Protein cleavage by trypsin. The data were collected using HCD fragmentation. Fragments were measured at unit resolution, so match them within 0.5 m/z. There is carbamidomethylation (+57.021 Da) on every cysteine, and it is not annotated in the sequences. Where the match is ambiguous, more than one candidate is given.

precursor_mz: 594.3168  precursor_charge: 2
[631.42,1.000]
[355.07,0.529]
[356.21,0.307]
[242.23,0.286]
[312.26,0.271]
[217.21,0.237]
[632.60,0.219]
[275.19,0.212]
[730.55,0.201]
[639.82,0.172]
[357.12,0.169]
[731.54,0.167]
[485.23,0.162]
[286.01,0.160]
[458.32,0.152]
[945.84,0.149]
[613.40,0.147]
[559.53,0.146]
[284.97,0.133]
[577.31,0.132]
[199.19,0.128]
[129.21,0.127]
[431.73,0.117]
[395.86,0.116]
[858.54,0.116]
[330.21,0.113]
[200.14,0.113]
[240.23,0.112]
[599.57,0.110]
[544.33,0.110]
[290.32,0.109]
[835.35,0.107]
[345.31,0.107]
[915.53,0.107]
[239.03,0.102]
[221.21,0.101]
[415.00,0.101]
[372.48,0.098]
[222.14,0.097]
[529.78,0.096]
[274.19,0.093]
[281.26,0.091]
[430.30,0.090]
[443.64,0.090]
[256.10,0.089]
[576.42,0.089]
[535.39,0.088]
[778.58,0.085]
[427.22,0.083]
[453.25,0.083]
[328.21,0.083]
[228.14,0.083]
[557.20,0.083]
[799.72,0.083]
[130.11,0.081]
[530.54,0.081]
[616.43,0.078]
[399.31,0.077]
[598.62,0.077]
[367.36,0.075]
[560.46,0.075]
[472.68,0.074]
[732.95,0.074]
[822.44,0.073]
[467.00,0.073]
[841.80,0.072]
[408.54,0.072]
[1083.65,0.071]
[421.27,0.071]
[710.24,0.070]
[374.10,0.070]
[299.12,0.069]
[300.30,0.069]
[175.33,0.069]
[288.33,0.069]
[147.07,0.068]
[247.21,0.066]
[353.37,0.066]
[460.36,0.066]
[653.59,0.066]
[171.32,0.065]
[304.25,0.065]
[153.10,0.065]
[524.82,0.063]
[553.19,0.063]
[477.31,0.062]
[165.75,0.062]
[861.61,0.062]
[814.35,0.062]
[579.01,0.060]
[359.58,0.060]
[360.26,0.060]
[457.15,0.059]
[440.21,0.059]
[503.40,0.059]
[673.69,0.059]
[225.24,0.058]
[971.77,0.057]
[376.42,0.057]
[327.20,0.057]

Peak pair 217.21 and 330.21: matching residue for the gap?
The spacing comes out at 113.00. That corresponds to leucine or isoleucine (L/I), residue mass 113.08.

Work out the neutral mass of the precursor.
Take the m/z, subtract 1.00728, multiply what remains by 2, and you get 1186.619 Da.

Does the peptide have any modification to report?
Nope.

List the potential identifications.
  DTLQVPGSDKK (very strong)

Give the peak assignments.
129.21 y1-H2O; 147.07 y1; 199.19 b2-H2O; 217.21 b2; 275.19 y2; 312.26 b3-H2O; 330.21 b3; 430.30 a4; 440.21 b4-H2O; 458.32 b4; 460.36 y4-NH3; 477.31 y4; 613.40 y6-H2O; 631.42 y6; 632.60 y6 isotope; 730.55 y7; 858.54 y8; 971.77 y9

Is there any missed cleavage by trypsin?
Count: 1. Location: after K10.

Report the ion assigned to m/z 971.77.
The m/z 971.77 peak is y9, meaning the last 9 residues (LQVPGSDKK), charge 1+.

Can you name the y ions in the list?
y1, y2, y4, y6, y7, y8 and y9.